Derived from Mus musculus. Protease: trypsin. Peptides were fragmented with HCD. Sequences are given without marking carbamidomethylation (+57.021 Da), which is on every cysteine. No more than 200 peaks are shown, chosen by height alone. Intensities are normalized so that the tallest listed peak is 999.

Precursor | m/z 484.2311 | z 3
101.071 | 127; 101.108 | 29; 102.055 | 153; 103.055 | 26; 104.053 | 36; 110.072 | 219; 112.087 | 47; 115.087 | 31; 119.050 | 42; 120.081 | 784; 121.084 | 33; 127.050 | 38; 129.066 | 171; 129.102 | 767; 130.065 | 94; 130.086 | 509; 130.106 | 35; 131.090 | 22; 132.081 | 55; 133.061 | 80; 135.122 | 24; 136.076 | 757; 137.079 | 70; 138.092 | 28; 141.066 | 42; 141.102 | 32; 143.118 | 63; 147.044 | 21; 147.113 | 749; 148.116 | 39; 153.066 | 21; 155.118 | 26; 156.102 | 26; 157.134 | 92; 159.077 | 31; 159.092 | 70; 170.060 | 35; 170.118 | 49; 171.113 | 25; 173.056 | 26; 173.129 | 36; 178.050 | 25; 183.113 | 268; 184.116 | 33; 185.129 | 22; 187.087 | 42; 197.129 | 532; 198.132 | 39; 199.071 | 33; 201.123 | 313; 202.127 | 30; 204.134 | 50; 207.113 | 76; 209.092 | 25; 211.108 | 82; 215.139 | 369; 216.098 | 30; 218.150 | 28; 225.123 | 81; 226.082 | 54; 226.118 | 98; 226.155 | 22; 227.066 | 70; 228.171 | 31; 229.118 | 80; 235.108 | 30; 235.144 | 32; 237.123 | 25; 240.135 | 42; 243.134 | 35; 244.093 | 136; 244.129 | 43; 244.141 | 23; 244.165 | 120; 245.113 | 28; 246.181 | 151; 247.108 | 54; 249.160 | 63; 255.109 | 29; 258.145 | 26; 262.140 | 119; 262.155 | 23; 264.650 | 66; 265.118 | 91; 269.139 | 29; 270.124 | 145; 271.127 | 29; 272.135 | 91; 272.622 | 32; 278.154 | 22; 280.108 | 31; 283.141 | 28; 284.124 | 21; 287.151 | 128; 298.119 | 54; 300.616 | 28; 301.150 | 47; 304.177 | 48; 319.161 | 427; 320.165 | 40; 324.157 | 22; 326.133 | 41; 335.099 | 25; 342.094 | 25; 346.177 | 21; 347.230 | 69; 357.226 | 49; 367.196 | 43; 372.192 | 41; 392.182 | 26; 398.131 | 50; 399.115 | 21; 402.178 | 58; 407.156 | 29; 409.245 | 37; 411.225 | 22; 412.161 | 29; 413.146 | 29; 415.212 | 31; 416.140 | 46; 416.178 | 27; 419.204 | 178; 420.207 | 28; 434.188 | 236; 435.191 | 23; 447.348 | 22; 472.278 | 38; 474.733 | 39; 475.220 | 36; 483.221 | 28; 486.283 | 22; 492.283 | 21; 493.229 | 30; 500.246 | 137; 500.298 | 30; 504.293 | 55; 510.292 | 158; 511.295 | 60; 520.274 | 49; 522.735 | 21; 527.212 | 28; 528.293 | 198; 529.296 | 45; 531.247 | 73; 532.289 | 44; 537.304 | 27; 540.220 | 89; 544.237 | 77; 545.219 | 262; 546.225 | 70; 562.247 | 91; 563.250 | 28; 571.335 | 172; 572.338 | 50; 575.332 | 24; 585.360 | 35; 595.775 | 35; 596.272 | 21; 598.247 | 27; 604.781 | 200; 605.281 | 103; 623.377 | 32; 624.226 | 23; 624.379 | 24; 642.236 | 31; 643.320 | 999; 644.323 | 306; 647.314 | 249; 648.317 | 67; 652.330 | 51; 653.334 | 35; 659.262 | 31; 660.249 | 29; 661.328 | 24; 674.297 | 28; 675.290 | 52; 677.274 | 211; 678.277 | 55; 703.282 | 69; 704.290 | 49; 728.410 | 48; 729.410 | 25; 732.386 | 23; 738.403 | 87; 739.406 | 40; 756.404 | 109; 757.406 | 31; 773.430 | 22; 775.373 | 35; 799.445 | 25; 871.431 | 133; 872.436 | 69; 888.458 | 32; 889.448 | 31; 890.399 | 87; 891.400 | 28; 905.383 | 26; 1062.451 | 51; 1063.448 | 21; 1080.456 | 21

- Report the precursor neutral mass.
  M = (m/z − 1.00728) × 3 = 1449.671 Da.

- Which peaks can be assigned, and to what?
  y1 147.113
y2 262.140
y3 319.161
y4 434.188
y5 562.247
y6 677.274
y8 905.383
y9^2 531.247
y10^2 604.781
b2 243.134
b5 661.328
b7 889.448
y1-18 129.102
y1-17 130.086
y2-18 244.129
y2-17 245.113
y3-18 301.150
y4-18 416.178
y5-18 544.237
y5-17 545.219
y5-18^2 272.622
y6-18 659.262
y6-17 660.249
y9-17^2 522.735
y10-18^2 595.775
b2-18 225.123
b3-18 372.192
b4-18 528.293
b4-18^2 264.650
b5-18 643.320
b6-18 756.404
b7-18 871.431
b8-18^2 500.246
a1 102.055
a2 215.139
int(DG) 173.056
int(DL-28) 201.123
int(DQ-28) 216.098
int(DL) 229.118
int(DQ) 244.093
int(RD-28) 244.141
int(RD) 272.135
int(FR) 304.177
int(DQDG) 416.140
int(FRD) 419.204
int(IFRD) 532.289
immonium Q 101.071
immonium K 101.108
immonium R-17 112.087
immonium F 120.081
immonium F M+1 121.084
y1-18 M+1 130.106
y1-17 M+1 131.090
y1 M+1 148.116
int(DL-28) M+1 202.127
y3 M+1 320.165
int(FRD) M+1 420.207
y4 M+1 435.191
b4-18 M+1 529.296
y5-17 M+1 546.225
y5 M+1 563.250
y10-18^2 M+1 596.272
y10^2 M+1 605.281
b5-18 M+1 644.323
y6 M+1 678.277
b6-18 M+1 757.406
b7-18 M+1 872.436

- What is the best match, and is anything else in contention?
  EIFRDLDQDGDK
Confidence: near certain, 99%

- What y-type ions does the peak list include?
  y1, y2, y3, y4, y5, y6, y8, y9 and y10.

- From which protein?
  45 kDa calcium-binding protein (Sdf4, Q61112), residues 239 to 250.

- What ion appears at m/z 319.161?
  It is y3 at m/z 319.161: the last 3 residues (GDK), charge 1+.